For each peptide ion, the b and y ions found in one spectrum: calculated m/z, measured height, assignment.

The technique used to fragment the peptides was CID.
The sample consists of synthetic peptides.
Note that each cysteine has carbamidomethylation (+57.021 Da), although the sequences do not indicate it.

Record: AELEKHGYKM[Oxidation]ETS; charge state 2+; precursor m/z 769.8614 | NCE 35
BEGIN PEAKS
1338.64 / 18 y11
1332.63 / 7 b11
1225.55 / 49 y10
1203.58 / 29 b10
1096.51 / 281 y9
1056.55 / 394 b9
968.41 / 776 y8
928.45 / 279 b8
831.36 / 466 y7
774.33 / 24 y6
734.34 / 58 y12 2+
717.34 / 999 b12 2+
708.37 / 600 b6
669.82 / 705 y11 2+
666.82 / 816 b11 2+
613.28 / 69 y10 2+
611.27 / 183 y5
602.29 / 86 b10 2+
571.31 / 109 b5
548.76 / 81 y9 2+
528.78 / 84 b9 2+
484.71 / 27 y8 2+
483.18 / 87 y4
443.21 / 239 b4
383.20 / 14 b7 2+
336.14 / 16 y3
314.17 / 98 b3
END PEAKS

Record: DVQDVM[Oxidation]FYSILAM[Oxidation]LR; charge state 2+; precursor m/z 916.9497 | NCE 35
BEGIN PEAKS
1658.78 / 174 b14
1618.80 / 10 y13
1545.70 / 187 b13
1490.74 / 182 y12
1398.66 / 244 b12
1375.71 / 112 y11
1327.62 / 395 b11
1276.64 / 999 y10
1214.54 / 189 b10
1129.61 / 449 y9
1101.46 / 164 b9
1014.42 / 407 b8
982.54 / 454 y8
859.44 / 34 y14 2+
851.36 / 205 b7
819.48 / 743 y7
809.90 / 466 y13 2+
745.87 / 16 y12 2+
732.44 / 259 y6
704.29 / 146 b6
688.36 / 6 y11 2+
638.83 / 13 y10 2+
619.36 / 731 y5
557.26 / 195 b5
506.28 / 567 y4
458.19 / 132 b4
435.24 / 233 y3
410.24 / 6 y7 2+
343.16 / 43 b3
288.20 / 87 y2
END PEAKS

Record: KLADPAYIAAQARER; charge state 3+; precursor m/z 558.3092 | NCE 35
BEGIN PEAKS
1148.62 / 1 y10
1014.56 / 1 b10
943.52 / 3 b9
914.52 / 2 y8
872.49 / 4 b8
801.43 / 2 y7
772.91 / 999 y14 2+
759.40 / 15 b7
749.90 / 40 b14 2+
730.40 / 2 y6
716.37 / 801 y13 2+
685.38 / 6 b13 2+
680.85 / 74 y12 2+
659.36 / 3 y5
623.34 / 553 y11 2+
607.33 / 2 b12 2+
596.34 / 4 b6
574.81 / 6 y10 2+
571.81 / 1 b11 2+
539.29 / 13 y9 2+
531.30 / 7 y4
525.30 / 1 b5
507.78 / 2 b10 2+
472.27 / 7 b9 2+
460.26 / 2 y3
457.76 / 5 y8 2+
436.75 / 3 b8 2+
428.25 / 91 b4
401.22 / 5 y7 2+
380.21 / 1 b7 2+
365.70 / 4 y6 2+
330.18 / 1 y5 2+
313.22 / 6 b3
304.16 / 6 y2
266.15 / 1 y4 2+
263.16 / 1 b5 2+
242.19 / 9 b2
175.12 / 25 y1
157.12 / 1 b3 2+
END PEAKS

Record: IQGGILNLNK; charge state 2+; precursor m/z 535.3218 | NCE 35
BEGIN PEAKS
956.55 / 21 y9
923.53 / 19 b9
828.49 / 999 y8
809.49 / 16 b8
771.47 / 56 y7
714.45 / 27 y6
696.40 / 12 b7
601.37 / 152 y5
582.36 / 33 b6
488.28 / 86 y4
478.78 / 127 y9 2+
469.28 / 104 b5
414.75 / 2 y8 2+
386.24 / 1 y7 2+
374.24 / 26 y3
356.19 / 20 b4
299.17 / 25 b3
261.16 / 28 y2
242.15 / 236 b2
END PEAKS

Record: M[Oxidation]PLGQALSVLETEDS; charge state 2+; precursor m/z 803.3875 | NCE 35
BEGIN PEAKS
1500.73 / 1 b14
1458.73 / 1 y14
1385.70 / 122 b13
1361.68 / 10 y13
1256.66 / 201 b12
1248.60 / 56 y12
1191.57 / 19 y11
1155.61 / 999 b11
1063.52 / 91 y10
1026.57 / 685 b10
992.48 / 96 y9
913.48 / 872 b9
879.39 / 504 y8
814.41 / 88 b8
792.36 / 127 y7
727.38 / 676 b7
693.29 / 946 y6
614.30 / 136 b6
580.21 / 290 y5
543.26 / 93 b5
451.17 / 301 y4
415.20 / 21 b4
358.18 / 22 b3
350.12 / 35 y3
245.10 / 17 b2
END PEAKS

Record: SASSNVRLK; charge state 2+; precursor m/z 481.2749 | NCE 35
BEGIN PEAKS
874.51 / 3 y8
815.44 / 150 b8
803.47 / 292 y7
716.44 / 183 y6
702.35 / 82 b7
629.41 / 130 y5
546.25 / 38 b6
515.37 / 118 y4
447.18 / 25 b5
437.76 / 133 y8 2+
416.30 / 177 y3
408.22 / 32 b8 2+
402.24 / 999 y7 2+
358.72 / 73 y6 2+
351.68 / 21 b7 2+
333.14 / 10 b4
315.21 / 48 y5 2+
260.20 / 39 y2
258.19 / 26 y4 2+
246.11 / 51 b3
159.08 / 87 b2
147.11 / 78 y1
END PEAKS

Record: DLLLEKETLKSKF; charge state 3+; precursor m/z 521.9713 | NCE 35
BEGIN PEAKS
1183.69 / 8 b10
1109.62 / 9 y9
1055.60 / 11 b9
980.58 / 13 y8
942.51 / 18 b8
852.48 / 45 y7
841.47 / 50 b7
723.44 / 45 y6
712.42 / 7 b6
699.91 / 200 b12 2+
668.40 / 999 y11 2+
635.87 / 14 b11 2+
622.39 / 42 y5
611.86 / 897 y10 2+
584.33 / 33 b5
555.31 / 256 y9 2+
528.30 / 8 b9 2+
509.31 / 94 y4
490.79 / 152 y8 2+
471.76 / 18 b8 2+
455.29 / 34 b4
426.74 / 33 y7 2+
421.24 / 3 b7 2+
381.21 / 60 y3
362.22 / 153 y6 2+
342.20 / 168 b3
311.70 / 16 y5 2+
294.18 / 20 y2
255.16 / 5 y4 2+
229.12 / 308 b2
166.09 / 37 y1
END PEAKS

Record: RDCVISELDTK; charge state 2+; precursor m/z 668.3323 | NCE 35
BEGIN PEAKS
1189.55 / 177 b10
1179.56 / 15 y10
1088.50 / 999 b9
1064.53 / 46 y9
973.48 / 169 b8
904.50 / 8 y8
860.39 / 351 b7
805.43 / 35 y7
731.35 / 67 b6
692.35 / 106 y6
644.32 / 207 b5
605.31 / 35 y5
595.28 / 54 b10 2+
590.28 / 3 y10 2+
544.76 / 14 b9 2+
531.23 / 48 b4
487.24 / 6 b8 2+
476.27 / 138 y4
452.75 / 4 y8 2+
432.17 / 20 b3
430.70 / 4 b7 2+
366.18 / 3 b6 2+
363.19 / 66 y3
322.66 / 2 b5 2+
303.16 / 1 y5 2+
272.14 / 35 b2
248.16 / 282 y2
END PEAKS

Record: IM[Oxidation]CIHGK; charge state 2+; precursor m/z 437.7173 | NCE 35
BEGIN PEAKS
761.34 / 216 y6
728.32 / 358 b6
671.30 / 370 b5
614.31 / 999 y5
534.24 / 185 b4
454.28 / 142 y4
421.16 / 350 b3
381.18 / 513 y6 2+
364.66 / 86 b6 2+
341.19 / 183 y3
336.15 / 26 b5 2+
307.66 / 35 y5 2+
261.13 / 174 b2
204.13 / 287 y2
147.11 / 147 y1
END PEAKS

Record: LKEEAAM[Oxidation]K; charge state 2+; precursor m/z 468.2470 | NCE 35
BEGIN PEAKS
822.40 / 40 y7
789.38 / 36 b7
694.31 / 985 y6
642.35 / 15 b6
571.31 / 24 b5
565.27 / 143 y5
500.27 / 61 b4
436.22 / 999 y4
411.70 / 305 y7 2+
395.19 / 13 b7 2+
371.23 / 75 b3
365.19 / 67 y3
321.68 / 8 b6 2+
294.15 / 28 y2
286.16 / 13 b5 2+
242.19 / 210 b2
147.11 / 42 y1
END PEAKS